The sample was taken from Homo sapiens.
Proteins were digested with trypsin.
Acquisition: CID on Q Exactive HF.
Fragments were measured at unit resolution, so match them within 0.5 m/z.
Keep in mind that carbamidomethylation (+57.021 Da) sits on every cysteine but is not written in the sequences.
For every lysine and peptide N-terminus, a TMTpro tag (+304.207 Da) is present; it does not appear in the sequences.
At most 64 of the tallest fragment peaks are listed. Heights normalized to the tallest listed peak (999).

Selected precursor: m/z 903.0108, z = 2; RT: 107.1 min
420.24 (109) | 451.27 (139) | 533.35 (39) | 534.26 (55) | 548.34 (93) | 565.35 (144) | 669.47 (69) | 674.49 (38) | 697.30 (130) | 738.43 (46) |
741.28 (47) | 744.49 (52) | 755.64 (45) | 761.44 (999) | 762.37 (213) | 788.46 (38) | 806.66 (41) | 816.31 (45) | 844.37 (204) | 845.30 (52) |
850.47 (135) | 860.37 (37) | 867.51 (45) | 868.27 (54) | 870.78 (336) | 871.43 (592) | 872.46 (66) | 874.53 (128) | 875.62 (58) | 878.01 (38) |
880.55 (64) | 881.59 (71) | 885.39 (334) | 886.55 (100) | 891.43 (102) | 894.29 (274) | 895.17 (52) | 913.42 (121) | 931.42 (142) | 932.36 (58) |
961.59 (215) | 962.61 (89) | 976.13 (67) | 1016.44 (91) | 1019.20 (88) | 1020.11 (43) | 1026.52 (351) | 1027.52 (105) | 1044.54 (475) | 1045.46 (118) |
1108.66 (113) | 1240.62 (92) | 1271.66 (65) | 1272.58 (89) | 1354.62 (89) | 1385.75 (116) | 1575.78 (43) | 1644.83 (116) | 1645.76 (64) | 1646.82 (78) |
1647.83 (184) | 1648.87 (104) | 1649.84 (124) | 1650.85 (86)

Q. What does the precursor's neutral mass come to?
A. Neutral mass = 2 × (m/z − 1.00728) = 1804.007 Da.

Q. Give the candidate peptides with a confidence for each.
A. {"DNYFSLPVNK": "99%"}

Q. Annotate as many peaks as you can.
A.
b1: 420.24
y1: 451.27
b2: 534.26
y2-NH3: 548.34
y2: 565.35
a3: 669.47
b3: 697.30
y4-NH3: 744.49
y4: 761.44
y4 isotope: 762.37
a4: 816.31
b4: 844.37
b4 isotope: 845.30
y5: 874.53
y5 isotope: 875.62
parent-H2O++: 894.29
b5-H2O: 913.42
b5: 931.42
b5 isotope: 932.36
y6: 961.59
y6 isotope: 962.61
b6-H2O: 1026.52
b6: 1044.54
b6 isotope: 1045.46
y7: 1108.66
b8: 1240.62
y8: 1271.66
b9: 1354.62
y9: 1385.75

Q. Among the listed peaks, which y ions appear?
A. y1, y2, y4, y5, y6, y7, y8 and y9.